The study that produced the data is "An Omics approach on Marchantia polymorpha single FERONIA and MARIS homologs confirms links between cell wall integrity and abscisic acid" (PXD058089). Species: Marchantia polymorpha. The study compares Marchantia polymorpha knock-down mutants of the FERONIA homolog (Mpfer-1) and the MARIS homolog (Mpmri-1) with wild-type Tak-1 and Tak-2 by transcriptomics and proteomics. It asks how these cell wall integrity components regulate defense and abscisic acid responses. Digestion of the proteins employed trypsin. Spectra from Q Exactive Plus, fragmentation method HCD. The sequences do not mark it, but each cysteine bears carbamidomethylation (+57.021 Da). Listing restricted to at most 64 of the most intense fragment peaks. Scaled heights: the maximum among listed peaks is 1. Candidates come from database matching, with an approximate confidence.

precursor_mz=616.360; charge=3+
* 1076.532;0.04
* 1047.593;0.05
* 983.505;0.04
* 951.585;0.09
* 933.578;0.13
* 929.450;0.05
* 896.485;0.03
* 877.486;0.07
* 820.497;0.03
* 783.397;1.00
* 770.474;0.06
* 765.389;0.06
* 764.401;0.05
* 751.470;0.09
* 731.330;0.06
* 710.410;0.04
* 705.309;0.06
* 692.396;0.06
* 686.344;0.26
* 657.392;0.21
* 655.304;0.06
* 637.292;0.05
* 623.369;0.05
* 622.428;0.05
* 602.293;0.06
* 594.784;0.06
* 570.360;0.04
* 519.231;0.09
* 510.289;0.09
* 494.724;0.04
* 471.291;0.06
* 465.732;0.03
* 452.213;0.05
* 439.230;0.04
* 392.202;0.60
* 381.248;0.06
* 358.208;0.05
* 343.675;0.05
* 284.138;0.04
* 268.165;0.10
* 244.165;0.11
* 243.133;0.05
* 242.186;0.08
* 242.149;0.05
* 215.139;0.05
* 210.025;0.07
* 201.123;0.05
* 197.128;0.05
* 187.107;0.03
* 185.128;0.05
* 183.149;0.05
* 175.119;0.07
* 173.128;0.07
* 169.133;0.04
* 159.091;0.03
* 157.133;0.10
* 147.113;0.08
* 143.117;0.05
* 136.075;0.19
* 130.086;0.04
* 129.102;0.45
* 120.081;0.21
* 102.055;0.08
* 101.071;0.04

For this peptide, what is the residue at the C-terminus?
Lysine [K].

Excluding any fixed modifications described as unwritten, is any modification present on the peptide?
Negative.

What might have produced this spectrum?
LKPVAIELSLPPQEGQK [0.99]

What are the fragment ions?
101.071 → imm Q
102.055 → imm E
129.102 → y1-H2O
130.086 → y1-NH3
147.113 → y1
157.133 → AI-CO internal
169.133 → PV-CO internal
173.128 → LS-CO internal
185.128 → AI internal
197.128 → PV internal
201.123 → LS internal
215.139 → IE-CO internal
242.186 → b2
243.133 → IE internal
268.165 → PVA internal
343.675 → y6(2+)
381.248 → PVAI internal
392.202 → y7(2+)
452.213 → PPQE internal
510.289 → PVAIE internal
622.428 → b6
637.292 → PPQEGQ internal
686.344 → y6
751.470 → b7
765.389 → y7-H2O
783.397 → y7
896.485 → y8
933.578 → b9-H2O
951.585 → b9
983.505 → y9